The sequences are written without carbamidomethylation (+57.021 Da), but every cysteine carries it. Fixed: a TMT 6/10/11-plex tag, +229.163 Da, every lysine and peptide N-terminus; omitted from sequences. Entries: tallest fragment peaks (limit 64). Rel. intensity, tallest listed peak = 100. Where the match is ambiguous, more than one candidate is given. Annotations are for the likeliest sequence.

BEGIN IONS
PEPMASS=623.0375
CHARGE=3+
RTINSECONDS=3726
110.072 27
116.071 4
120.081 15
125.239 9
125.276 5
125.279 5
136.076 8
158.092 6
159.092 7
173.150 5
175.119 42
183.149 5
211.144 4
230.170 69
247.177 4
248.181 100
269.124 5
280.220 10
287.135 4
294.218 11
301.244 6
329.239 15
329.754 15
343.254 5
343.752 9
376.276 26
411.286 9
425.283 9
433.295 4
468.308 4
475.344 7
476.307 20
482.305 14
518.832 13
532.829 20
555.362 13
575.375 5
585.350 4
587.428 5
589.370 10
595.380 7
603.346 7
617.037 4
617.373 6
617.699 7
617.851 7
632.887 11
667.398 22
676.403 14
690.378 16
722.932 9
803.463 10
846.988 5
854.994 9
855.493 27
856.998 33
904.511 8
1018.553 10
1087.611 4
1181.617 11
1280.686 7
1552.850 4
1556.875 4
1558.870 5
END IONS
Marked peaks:
Y immonium: 136.076
y1-NH3: 158.092
y1: 175.119
intact tag: 230.170
y2-NH3: 287.135
b1++: 294.218
b2++: 343.752
b3++: 425.283
b4++: 482.305
b5++: 532.829
b1: 587.428
b6++: 589.370
y5: 603.346
precursor-H2O+++: 617.037
precursor-H2O+++ isotope: 617.373
b7++: 632.887
b8-H2O++: 667.398
b8++: 676.403
y6: 690.378
y7: 803.463
y8: 904.511
y9: 1018.553
y10: 1181.617
y11: 1280.686
Peptide call: KVYNTLSSLVER
Match confidence: firm
PTMs: only the fixed ones
Monoisotopic mass: 1866.0980 Da
Share of listed intensity explained: 41%
Bond coverage: 9 of 11
Measured neutral mass: 1866.091 Da
Order taken from the database: L9-E11

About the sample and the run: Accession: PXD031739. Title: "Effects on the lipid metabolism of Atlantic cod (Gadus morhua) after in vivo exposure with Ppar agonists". The sample was sourced from Gadus morhua. Sample details: material: liver. The proteins underwent trypsin digestion. Instrument: Q Exactive, HCD.